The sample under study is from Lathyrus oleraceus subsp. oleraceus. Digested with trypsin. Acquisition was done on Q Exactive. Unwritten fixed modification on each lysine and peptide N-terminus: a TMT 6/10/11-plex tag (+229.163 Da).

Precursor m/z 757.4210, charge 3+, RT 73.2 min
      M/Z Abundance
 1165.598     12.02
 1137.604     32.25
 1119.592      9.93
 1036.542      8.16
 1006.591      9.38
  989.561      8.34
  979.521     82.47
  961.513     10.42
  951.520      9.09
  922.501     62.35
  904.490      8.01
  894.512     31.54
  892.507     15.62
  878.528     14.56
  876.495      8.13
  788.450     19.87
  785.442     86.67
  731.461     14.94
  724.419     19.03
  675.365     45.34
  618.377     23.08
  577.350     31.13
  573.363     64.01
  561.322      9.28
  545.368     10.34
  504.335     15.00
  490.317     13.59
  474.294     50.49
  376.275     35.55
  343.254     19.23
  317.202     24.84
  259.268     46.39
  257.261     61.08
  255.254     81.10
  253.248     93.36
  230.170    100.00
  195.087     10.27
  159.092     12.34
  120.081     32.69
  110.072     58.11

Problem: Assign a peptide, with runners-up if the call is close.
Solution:
1. LMVPDHGWVQFLNQK | 0.99

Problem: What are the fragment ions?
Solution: 376.275 y1 +K, 504.335 y2 +Q, 618.377 y3 +N, 731.461 y4 +L, 878.528 y5 +F, 1006.591 y6 +Q, 343.254 b1 +L, 474.294 b2 +M, 573.363 b3 +V, 785.442 b5 +PD, 922.501 b6 +H, 979.521 b7 +G, 1165.598 b8 +W, 989.561 y6-NH3, 904.490 b6-H2O, 961.513 b7-H2O, 545.368 a3, 894.512 a6, 1137.604 a8, 195.087 int(HG), 110.072 Imm-H, 120.081 Imm-F, 159.092 Imm-W, 230.170 cleaved tag

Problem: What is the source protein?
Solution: Sucrose-phosphatase (KIW84_062492, A0A9D4W606, Pisum sativum), residues 87 to 101.